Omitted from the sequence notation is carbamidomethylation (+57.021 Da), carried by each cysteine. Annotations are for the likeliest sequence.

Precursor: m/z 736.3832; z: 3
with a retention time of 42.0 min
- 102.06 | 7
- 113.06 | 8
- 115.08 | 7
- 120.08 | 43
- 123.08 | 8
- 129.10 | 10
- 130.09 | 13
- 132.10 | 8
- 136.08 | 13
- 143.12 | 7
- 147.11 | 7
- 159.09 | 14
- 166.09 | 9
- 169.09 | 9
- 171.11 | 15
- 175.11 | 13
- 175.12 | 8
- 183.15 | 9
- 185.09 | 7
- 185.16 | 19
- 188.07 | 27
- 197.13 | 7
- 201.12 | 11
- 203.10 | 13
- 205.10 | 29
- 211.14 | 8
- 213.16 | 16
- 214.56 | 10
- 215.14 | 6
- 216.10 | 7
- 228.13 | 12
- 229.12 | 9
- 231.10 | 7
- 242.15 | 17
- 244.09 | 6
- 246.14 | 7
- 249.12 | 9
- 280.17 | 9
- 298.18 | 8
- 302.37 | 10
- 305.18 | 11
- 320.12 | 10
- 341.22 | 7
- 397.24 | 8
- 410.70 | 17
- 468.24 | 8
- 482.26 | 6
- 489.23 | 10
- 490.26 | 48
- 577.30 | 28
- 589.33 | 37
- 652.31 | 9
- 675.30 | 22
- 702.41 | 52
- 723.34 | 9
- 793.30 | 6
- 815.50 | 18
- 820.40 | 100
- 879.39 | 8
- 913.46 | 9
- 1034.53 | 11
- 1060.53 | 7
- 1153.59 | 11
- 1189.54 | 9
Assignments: 147.11 [y1 +K] | 305.18 [y3 +SA] | 490.26 [y5 +GQ] | 589.33 [y6 +V] | 702.41 [y7 +L] | 815.50 [y8 +I] | 203.10 [b2 +TT] | 129.10 [y1-H2O] | 130.09 [y1-NH3] | 201.12 [y2-NH3] | 185.09 [b2-H2O] | 482.26 [b5-H2O] | 175.11 [a2] | 280.17 [internal PSI-H2O] | 298.18 [internal PSI] | 397.24 [internal PSIV] | 102.06 [imm E] | 120.08 [imm F]
Assignment: TTPSIVAFTDDNEILVGQSAK with an M+1 precursor 0.90
PTMs: none
Elemental formula: C96H156N24O35
Monoisotopic mass: 2205.1165 Da
Explained intensity: 35%
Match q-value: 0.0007
Order not shown by the fragments: P3-E13, G17-Q18, S19-A20

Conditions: The sample was sourced from Legionella pneumophila. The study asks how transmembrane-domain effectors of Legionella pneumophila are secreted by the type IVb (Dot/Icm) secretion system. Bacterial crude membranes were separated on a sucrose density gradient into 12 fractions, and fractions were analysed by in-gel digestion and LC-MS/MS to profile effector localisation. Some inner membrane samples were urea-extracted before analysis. The enzyme used for digestion was trypsin. The instrument was Q Exactive, and the fragmentation method was HCD.